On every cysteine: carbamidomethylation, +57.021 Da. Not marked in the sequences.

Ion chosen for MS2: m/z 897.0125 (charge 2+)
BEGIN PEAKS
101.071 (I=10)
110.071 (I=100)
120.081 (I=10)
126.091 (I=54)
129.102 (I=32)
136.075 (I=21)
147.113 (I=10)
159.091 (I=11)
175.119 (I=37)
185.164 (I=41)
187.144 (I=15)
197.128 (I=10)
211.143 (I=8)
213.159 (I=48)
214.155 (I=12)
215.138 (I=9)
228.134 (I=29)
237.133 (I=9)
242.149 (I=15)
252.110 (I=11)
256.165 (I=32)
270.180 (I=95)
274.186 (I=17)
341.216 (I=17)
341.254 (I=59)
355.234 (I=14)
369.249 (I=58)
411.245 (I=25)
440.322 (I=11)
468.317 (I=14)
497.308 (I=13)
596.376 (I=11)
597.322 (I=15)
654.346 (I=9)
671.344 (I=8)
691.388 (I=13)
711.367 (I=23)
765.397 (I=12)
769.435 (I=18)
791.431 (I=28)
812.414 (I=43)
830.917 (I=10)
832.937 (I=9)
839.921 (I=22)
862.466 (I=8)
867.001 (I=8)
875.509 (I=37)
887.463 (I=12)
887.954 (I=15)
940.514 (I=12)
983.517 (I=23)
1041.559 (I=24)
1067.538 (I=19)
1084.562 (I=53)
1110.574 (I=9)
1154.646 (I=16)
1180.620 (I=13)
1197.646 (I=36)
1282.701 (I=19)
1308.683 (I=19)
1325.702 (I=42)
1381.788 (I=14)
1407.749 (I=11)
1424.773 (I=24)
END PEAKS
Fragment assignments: y1+ +R = 175.12, y2+ +V = 274.19, y3+ +H = 411.25, y4+ +W = 597.32, y5+ +N = 711.37, y6+ +T = 812.41, y7+ +K[Carbamyl] = 983.52, y8+ +T = 1084.56, y9+ +L = 1197.65, y10+ +Q = 1325.70, y11+ +V = 1424.77, b2+ +LV = 213.16, b3+ +G = 270.18, b4+ +V = 369.25, b5+ +V = 468.32, b6+ +Q = 596.38, y8-NH3+ = 1067.54, y9-NH3+ = 1180.62, y10-NH3+ = 1308.68, y10-H2O++ = 654.35, y11-NH3+ = 1407.75, a2+ = 185.16, a4+ = 341.25, a5+ = 440.32, int(LT-CO) = 187.14, int(LT-H2O) = 197.13, int(QL-CO) = 214.16, int(LT) = 215.14, int(VQ) = 228.13, int(HV) = 237.13, int(QL) = 242.15, int(VGV) = 256.17, int(VQL) = 341.22, int(VGVV) = 355.23, imm. Q = 101.07, imm. H = 110.07, imm. W = 159.09
Rank 1: LVGVVQLTK[Carbamyl]TNWHVR (high, 90%)
PTMs: carbamylation on K9
Molecular formula: C81H133N25O21
Calculated monoisotopic mass: 1792.0108 Da
Precursor mass error: -0.2 ppm
Matched intensity: 69%
Bonds covered: 13 of 14
Source protein: Acetyltransferase (SCO1556, Q9L1C6)
Organism: Streptomyces coelicolor
Neutral mass: 1792.010 Da
Residues the ladder does not order: L1-V2

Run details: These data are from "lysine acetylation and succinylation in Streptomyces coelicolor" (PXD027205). This one is from Streptomyces coelicolor. Protease: trypsin. Instrument used: Q Exactive HF-X. Fragmentation used: HCD.